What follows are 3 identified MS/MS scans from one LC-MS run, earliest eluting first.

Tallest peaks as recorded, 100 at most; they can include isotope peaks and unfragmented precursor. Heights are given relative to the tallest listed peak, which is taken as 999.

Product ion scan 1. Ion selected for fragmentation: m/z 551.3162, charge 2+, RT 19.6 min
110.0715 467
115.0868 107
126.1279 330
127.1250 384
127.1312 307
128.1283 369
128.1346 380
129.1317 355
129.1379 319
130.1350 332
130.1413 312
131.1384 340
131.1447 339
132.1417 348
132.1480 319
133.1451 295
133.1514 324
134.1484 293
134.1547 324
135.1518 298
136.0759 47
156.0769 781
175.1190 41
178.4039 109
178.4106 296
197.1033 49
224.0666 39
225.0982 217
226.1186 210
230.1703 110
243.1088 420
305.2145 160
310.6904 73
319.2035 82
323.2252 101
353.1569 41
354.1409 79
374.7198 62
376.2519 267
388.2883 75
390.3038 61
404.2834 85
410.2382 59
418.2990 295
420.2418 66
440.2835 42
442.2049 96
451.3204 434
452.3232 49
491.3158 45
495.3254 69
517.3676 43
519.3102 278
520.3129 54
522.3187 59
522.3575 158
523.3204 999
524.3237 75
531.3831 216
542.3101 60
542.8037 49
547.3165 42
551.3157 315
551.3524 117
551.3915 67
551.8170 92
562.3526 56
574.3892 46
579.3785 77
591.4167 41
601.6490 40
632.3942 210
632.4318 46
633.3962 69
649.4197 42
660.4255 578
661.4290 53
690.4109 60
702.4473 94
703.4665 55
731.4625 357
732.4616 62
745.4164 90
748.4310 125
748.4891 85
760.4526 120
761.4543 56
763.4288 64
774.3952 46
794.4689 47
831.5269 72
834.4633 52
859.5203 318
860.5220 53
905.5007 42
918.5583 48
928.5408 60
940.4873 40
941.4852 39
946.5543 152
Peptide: [+304.2071]-LLEAQSH
Probability correct: 99%
Alternatives: none
Modifications: a TMTpro tag on the N-terminus
Chemical formula: C42[13C]7H81N11[15N]2O15
Calculated monoisotopic mass: 1100.6151 Da
Mass error: +2.5 ppm
Bonds covered: 6 of 6
Taxon: Homo sapiens
Explained peaks:
ion	m/z
H immonium	110.0715
reporter ion	126.1279
reporter ion	127.1250
reporter ion	127.1312
reporter ion	128.1283
reporter ion	128.1346
reporter ion	129.1317
reporter ion	129.1379
reporter ion	130.1350
reporter ion	130.1413
reporter ion	131.1384
reporter ion	131.1447
reporter ion	132.1417
reporter ion	132.1480
reporter ion	133.1451
reporter ion	133.1514
reporter ion	134.1484
reporter ion	134.1547
reporter ion	135.1518
y1+	156.0769
y2-H2O+	225.0982
y2+	243.1088
whole tag	305.2145
y3-H2O+	353.1569
y3-NH3+	354.1409
a1+	390.3038
b1+	418.2990
y4+	442.2049
b2+	531.3831
precursor-H2O++	542.3101
precursor-NH3++	542.8037
precursor++	551.3157
precursor++ 13C	551.8170
a3+	632.4318
b3+	660.4255
b3+ 13C	661.4290
a4+	703.4665
b4+	731.4625
b4+ 13C	732.4616
a5+	831.5269
b5+	859.5203
b5+ 13C	860.5220
a6+	918.5583
b6-H2O+	928.5408
b6+	946.5543

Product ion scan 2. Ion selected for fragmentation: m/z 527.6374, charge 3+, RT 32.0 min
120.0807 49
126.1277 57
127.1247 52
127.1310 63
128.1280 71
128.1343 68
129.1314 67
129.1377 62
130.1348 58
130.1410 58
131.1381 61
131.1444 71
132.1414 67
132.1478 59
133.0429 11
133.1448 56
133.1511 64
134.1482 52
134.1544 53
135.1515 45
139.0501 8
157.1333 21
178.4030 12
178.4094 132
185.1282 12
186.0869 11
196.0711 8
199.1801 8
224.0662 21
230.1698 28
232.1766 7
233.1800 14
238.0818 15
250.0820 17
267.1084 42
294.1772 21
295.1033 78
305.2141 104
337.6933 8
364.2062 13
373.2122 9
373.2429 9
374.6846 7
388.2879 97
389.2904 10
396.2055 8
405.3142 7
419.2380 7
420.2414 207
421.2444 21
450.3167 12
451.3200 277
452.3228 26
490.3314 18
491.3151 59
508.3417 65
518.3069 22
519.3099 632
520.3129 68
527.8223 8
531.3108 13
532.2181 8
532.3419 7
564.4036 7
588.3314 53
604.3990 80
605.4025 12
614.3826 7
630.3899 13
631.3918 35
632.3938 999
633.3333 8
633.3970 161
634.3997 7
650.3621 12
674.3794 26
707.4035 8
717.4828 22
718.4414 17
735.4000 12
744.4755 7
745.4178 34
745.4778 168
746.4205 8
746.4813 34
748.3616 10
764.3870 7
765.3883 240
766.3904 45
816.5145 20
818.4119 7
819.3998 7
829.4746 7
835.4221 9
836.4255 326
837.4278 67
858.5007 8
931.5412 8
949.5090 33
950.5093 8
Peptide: [+304.2071]-DVIIAD[-18.0106]C[+57.0215]GK[+304.2071]
Probability correct: 90%
Alternatives: none
Modifications: a TMTpro tag on the N-terminus, dehydration on D6, carbamidomethylation on C7 and a TMTpro tag on K9
Chemical formula: C57[13C]14H119N13[15N]4O20S
Calculated monoisotopic mass: 1579.8889 Da
Mass error: +0.9 ppm
Bonds covered: 7 of 8
Taxon: Homo sapiens
Explained peaks:
ion	m/z
reporter ion	126.1277
reporter ion	127.1247
reporter ion	127.1310
reporter ion	128.1280
reporter ion	128.1343
reporter ion	129.1314
reporter ion	129.1377
reporter ion	130.1348
reporter ion	130.1410
reporter ion	131.1381
reporter ion	131.1444
reporter ion	132.1414
reporter ion	132.1478
C(cam) immonium	133.0429
reporter ion	133.1448
reporter ion	133.1511
reporter ion	134.1482
reporter ion	134.1544
reporter ion	135.1515
int IA-CO	157.1333
int IA	185.1282
whole tag	305.2141
y4-NH3++	374.6846
b1+	420.2414
b1+ 13C	421.2444
y1+	451.3200
y1+ 13C	452.3228
y2-H2O+	490.3314
a2+	491.3151
y2+	508.3417
b2+	519.3099
b2+ 13C	520.3129
a3+	604.3990
a3+ 13C	605.4025
b3-H2O+	614.3826
b3+	632.3938
b3+ 13C	633.3970
b3+ 13C2	634.3997
y3-H2O+	650.3621
a4+	717.4828
b4+	745.4778
b4+ 13C	746.4813
y4-NH3+	748.3616
y4+	765.3883
y4+ 13C	766.3904
b5+	816.5145
y5-H2O+	818.4119
y5-NH3+	819.3998
y5+	836.4255
y5+ 13C	837.4278
y6+	949.5090
y6+ 13C	950.5093

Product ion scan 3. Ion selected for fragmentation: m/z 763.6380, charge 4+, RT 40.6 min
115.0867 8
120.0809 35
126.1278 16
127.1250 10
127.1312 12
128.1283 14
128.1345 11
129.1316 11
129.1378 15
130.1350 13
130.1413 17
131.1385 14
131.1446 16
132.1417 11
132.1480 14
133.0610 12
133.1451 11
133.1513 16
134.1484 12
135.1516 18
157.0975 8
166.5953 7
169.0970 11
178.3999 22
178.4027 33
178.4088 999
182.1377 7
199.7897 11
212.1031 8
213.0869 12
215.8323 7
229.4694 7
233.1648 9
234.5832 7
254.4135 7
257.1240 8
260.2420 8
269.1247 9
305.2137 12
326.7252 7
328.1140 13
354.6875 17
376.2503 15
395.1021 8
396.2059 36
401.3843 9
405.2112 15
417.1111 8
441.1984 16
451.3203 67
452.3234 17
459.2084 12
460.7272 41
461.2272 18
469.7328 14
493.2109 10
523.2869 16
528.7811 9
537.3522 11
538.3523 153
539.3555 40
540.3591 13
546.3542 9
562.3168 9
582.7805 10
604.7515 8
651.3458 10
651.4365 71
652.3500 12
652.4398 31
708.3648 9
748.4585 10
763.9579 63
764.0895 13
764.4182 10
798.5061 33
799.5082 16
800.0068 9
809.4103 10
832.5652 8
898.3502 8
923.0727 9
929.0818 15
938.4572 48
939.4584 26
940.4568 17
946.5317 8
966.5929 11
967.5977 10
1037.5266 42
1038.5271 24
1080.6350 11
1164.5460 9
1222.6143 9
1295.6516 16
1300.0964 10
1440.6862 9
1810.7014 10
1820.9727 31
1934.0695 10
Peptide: [+304.2071]-AM[+15.9949]QGTEVGQTDQTDSTGGPAFLSK[+304.2071] isolated at M+1
Probability correct: 90%
Alternatives: none
Modifications: a TMTpro tag on the N-terminus, oxidation on M2 and a TMTpro tag on K24
Chemical formula: C116[13C]14H210N30[15N]4O47S
Calculated monoisotopic mass: 3049.5159 Da
Bonds covered: 14 of 23
Taxon: Homo sapiens
Explained peaks:
ion	m/z
F immonium	120.0809
reporter ion	126.1278
reporter ion	127.1250
reporter ion	127.1312
reporter ion	128.1283
reporter ion	128.1345
reporter ion	129.1316
reporter ion	129.1378
reporter ion	130.1350
reporter ion	130.1413
reporter ion	131.1385
reporter ion	131.1446
reporter ion	132.1417
reporter ion	132.1480
reporter ion	133.1451
reporter ion	133.1513
reporter ion	134.1484
reporter ion	135.1516
int GGP	212.1031
whole tag	305.2137
b1+	376.2503
y1+	451.3203
y1+ 13C	452.3234
b2+	523.2869
y2+	538.3523
y2+ 13C	539.3555
y2+ 13C2	540.3591
b3+	651.3458
y3+	651.4365
b3+ 13C	652.3500
y3+ 13C	652.4398
b4+	708.3648
y4+	798.5061
y4+ 13C	799.5082
b5+	809.4103
b6+	938.4572
b6+ 13C	939.4584
b6+ 13C2	940.4568
y6+	966.5929
y6+ 13C	967.5977
b7+	1037.5266
b7+ 13C	1038.5271
y8+	1080.6350
b9+	1222.6143

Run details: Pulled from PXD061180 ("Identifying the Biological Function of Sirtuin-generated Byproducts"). Organism of origin: Homo sapiens. The sample: strain: HCT116; material: cell lysate; extract: soluble fraction after 48-58 °C heat gradient; multiplexed treatments: water control, O-acetyl-ADP-ribose, ADP-ribose, nicotinamide, NAD, AMP (1 mM each). The protease used was trypsin. Peptides were fragmented with HCD and the spectra were recorded on Orbitrap Fusion Lumos.